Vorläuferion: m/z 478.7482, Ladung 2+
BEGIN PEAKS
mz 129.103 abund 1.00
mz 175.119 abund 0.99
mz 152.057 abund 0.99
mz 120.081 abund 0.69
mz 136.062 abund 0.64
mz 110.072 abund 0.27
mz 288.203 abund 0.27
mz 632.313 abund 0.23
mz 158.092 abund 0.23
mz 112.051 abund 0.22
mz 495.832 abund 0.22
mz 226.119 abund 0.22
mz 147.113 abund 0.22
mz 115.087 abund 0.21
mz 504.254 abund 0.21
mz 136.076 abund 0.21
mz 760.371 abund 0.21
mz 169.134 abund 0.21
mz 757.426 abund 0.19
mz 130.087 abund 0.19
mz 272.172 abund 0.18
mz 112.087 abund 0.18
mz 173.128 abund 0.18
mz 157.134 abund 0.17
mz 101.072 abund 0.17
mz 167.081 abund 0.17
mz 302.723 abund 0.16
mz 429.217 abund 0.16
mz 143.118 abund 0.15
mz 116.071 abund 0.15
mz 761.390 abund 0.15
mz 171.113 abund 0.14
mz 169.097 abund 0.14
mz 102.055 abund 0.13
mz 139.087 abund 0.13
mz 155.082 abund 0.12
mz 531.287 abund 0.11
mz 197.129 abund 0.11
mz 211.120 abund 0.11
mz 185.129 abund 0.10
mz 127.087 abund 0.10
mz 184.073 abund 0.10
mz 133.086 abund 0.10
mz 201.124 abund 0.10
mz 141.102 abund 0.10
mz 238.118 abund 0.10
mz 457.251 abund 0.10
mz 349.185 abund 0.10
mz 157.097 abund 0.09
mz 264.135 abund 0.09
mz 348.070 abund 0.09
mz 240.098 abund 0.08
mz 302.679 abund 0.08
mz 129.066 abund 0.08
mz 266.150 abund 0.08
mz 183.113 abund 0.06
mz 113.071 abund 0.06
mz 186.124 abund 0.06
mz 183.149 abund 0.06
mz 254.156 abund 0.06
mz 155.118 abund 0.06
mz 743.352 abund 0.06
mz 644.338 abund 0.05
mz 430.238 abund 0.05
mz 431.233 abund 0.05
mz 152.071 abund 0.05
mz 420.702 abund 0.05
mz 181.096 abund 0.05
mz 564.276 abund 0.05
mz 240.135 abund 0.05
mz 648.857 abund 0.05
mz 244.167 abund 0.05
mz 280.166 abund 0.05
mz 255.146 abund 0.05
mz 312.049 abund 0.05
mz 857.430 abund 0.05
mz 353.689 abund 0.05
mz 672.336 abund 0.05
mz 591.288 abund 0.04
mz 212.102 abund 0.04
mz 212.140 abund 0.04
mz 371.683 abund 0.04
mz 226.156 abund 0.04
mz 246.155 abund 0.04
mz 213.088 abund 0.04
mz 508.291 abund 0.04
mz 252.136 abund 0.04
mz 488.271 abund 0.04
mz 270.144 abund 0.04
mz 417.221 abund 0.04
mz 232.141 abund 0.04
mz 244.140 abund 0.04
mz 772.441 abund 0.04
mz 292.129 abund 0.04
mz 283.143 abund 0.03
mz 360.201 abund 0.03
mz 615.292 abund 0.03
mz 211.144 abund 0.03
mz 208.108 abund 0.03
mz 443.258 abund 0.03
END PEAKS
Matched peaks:
m/z 101.07: immonium Q
m/z 112.09: immonium R-NH3
m/z 158.09: y1-NH3
m/z 169.13: a2
m/z 175.12: y1
m/z 197.13: b2
m/z 360.20: y3
m/z 371.68: y7-H2O++
m/z 417.22: y4
m/z 420.70: y8-NH3++
m/z 429.22: y8++
m/z 504.25: y5
m/z 615.29: y6-NH3
m/z 632.31: y6
m/z 743.35: y7-NH3
m/z 760.37: y7
m/z 857.43: y8
Top hit: VPQQSGGQR
Estimated confidence: 99%
Mods: none
Molecular formula: C38H65N15O14
Calculated monoisotopic mass: 955.4835 Da
Error: -1.8 ppm
Species: Neurospora crassa
Neutral mass: 955.482 Da
Termini: one end was not made by the enzyme
Order not fixed by the main ion series: G7-Q8

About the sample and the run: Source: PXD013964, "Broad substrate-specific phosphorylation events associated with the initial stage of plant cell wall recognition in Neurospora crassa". The origin of the sample is Neurospora crassa. Conditions of this sample: strain: FGSC 2489; genotype: wild type; medium: Vogel's salts, pre-grown on 2% sucrose; treatment: cellobiose; dose: 0.5%; time: 2 minute; extract: IMAC phosphopeptide enrichment. Protein digestion was performed with trypsin. The mass spectrometer used for acquisition was Q Exactive.